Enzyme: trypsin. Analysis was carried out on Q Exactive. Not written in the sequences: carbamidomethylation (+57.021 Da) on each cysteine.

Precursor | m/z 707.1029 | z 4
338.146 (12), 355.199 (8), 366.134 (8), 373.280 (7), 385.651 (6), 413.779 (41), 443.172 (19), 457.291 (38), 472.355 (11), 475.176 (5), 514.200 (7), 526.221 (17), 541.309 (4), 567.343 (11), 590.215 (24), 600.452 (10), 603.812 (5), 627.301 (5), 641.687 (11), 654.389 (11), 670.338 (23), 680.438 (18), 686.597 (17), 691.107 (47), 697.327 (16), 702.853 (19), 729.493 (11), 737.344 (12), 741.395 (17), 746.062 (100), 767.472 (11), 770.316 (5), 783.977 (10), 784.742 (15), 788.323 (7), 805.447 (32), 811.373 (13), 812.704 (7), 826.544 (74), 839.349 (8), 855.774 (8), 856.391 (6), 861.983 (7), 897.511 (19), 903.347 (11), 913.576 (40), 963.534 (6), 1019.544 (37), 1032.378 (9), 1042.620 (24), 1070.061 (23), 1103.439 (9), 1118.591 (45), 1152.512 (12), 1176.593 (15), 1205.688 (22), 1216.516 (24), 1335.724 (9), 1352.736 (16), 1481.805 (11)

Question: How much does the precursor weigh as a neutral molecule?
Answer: 2824.382 Da, where the mass equals 4 times (m/z − 1.00728).

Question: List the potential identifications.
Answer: M(ox)PTEDPTDEALKEFYESPEKVLLK (confidence 99%)

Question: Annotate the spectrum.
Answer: 373.280 = y3 +LLK; 472.355 = y4 +V; 600.452 = y5 +K; 729.493 = y6 +E; 826.544 = y7 +P; 413.779 = y7++; 913.576 = y8 +S; 457.291 = y8++; 1042.620 = y9 +E; 1205.688 = y10 +Y; 1352.736 = y11 +F; 1481.805 = y12 +E; 741.395 = y12++; 805.447 = y13++ +K; 861.983 = y14++ +L; 897.511 = y15++ +A; 641.687 = y16+++ +E; 1019.544 = y17++ +D; 1070.061 = y18++ +T; 1118.591 = y19++ +P; 746.062 = y19+++; 590.215 = b5; 788.323 = b7 +PT; 903.347 = b8 +D; 1032.378 = b9 +E; 1103.439 = b10 +A; 1216.516 = b11 +L; 1335.724 = y11-NH3; 526.221 = b5-CH4SO; 770.316 = b7-H2O; 839.349 = b8-CH4SO; 1152.512 = b11-CH4SO; 691.107 = precursor-CH4SO++++; 702.853 = precursor-NH3++++; 355.199 = internal PEK; 627.301 = internal PTDEAL; 680.438 = internal PEKVLL

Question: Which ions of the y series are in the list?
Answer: y3, y4, y5, y6, y7, y8, y9, y10, y11, y12, y13, y14, y15, y16, y17, y18 and y19.

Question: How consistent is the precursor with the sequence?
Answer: That is an error of +3.4 ppm, since the calculated m/z is 707.1005.

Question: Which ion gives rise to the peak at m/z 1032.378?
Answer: The ion b9 accounts for m/z 1032.378: the first 9 residues (MPTEDPTDE), charge 1+.